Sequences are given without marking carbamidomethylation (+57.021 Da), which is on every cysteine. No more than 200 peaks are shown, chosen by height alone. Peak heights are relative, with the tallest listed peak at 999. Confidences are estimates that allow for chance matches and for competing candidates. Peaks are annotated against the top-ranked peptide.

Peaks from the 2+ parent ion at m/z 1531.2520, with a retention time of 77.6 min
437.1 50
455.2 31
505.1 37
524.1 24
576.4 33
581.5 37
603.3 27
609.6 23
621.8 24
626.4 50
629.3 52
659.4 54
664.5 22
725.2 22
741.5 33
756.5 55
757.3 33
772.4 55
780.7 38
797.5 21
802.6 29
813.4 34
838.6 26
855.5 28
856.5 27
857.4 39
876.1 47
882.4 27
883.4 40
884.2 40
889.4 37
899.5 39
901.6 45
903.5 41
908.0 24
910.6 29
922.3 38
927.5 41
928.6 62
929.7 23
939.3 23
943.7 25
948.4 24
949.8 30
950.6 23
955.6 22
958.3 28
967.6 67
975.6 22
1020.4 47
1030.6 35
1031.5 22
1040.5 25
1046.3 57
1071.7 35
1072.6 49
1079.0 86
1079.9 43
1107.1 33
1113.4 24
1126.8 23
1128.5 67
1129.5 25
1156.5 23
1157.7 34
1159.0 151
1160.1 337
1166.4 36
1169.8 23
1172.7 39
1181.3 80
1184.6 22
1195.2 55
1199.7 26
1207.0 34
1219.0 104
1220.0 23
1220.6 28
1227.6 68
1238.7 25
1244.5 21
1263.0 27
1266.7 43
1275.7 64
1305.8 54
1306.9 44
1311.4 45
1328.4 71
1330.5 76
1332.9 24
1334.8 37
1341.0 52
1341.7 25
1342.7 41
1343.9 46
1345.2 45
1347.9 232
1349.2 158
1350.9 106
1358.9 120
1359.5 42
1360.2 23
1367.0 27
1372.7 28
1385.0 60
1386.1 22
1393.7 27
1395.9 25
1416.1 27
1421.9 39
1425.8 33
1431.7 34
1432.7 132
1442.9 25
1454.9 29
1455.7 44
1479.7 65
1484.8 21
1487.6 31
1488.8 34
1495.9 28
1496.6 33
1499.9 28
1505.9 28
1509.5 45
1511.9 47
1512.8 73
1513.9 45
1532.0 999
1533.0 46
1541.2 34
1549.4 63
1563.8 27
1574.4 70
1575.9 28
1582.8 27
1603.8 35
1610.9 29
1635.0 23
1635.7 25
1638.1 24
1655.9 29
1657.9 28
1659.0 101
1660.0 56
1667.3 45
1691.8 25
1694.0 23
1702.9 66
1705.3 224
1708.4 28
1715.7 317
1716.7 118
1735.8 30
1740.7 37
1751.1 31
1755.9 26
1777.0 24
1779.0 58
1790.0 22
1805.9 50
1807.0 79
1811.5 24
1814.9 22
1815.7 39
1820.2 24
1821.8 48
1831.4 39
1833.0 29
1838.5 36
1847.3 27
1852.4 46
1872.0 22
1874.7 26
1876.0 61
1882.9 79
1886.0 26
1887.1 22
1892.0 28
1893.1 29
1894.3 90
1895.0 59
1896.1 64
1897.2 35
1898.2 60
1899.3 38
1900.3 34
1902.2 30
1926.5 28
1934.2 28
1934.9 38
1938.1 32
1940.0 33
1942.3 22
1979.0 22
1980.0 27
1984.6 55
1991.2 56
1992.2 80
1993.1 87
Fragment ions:
659.4	y6
772.4	y7 +I
901.6	y8 +E
1128.5	y10 +NI
1227.6	y11 +V
1454.9	y13 +NL
1511.9	y14 +G
1659.0	y15 +F
1495.9	y27++
1172.7	b11
1872.0	y17-H2O
1129.5	y10 isotope
1660.0	y15 isotope
Proposed sequence: ALEGVVMELDDCAFGNLVNIEIGDDPKK
Posterior probability: 0.90
Chemical formula: C132H213N33O46S2 | Mass error: +3.6 ppm | Matched intensity: 6% | Bond coverage: 10 of 27

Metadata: The sample material stems from Cutibacterium granulosum DSM 20700. Digested with trypsin. Fragmentation was carried out by CID, with Orbitrap Fusion Lumos as the instrument. Expect fragment mass errors of up to 0.5 m/z.